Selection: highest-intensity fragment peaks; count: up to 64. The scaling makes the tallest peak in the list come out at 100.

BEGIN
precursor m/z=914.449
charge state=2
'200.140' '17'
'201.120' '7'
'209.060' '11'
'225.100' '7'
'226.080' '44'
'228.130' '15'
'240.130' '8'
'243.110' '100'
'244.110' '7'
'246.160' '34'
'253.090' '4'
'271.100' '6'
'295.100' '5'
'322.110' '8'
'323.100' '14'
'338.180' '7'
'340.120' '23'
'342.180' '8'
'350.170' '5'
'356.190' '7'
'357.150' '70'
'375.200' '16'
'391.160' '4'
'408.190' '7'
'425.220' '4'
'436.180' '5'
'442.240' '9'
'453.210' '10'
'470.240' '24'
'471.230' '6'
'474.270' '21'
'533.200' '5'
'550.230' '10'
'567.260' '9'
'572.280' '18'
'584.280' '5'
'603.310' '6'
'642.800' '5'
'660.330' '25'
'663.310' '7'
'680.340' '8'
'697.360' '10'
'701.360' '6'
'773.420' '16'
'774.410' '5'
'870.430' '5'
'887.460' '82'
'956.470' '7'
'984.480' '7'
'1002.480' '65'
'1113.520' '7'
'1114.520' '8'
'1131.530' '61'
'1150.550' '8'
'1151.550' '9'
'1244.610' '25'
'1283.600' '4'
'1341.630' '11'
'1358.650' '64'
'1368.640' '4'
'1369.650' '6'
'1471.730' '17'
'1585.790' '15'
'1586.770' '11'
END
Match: NQNINLEN[Deamidated]NLGEVEAR
Confidence in the match: confident, 98%
Also possible: none close
Monoisotopic mass: 1826.8759 Da
Matched intensity: 78%
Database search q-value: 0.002
Neutral mass: 1826.883 Da
Residues the ladder does not order: N1-Q2, A15-R16
Labelled peaks:
y2	246.160
y3	375.200
y4	474.270
y5	603.310
y6	660.330
y7	773.420
y8	887.460
y9	1002.480
y10	1131.530
y11	1244.610
y12	1358.650
y13	1471.730
y14	1585.790
b2	243.110
b3	357.150
b4	470.240
b5	584.280
b6	697.360
y8-NH3	870.430
y9-H2O	984.480
y10-H2O	1113.520
y10-NH3	1114.520
y12-NH3	1341.630
b2-H2O	225.100
b2-NH3	226.080
b3-NH3	340.120
b4-NH3	453.210
b5-NH3	567.260
b6-NH3	680.340
b10-H2O	1150.550
b10-NH3	1151.550
a4	442.240
int NIN	342.180

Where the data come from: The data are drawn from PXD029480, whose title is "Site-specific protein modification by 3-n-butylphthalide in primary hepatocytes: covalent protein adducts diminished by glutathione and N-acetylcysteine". This one is from Rattus norvegicus. Digestion protease: trypsin. Data were collected on Q Exactive HF-X.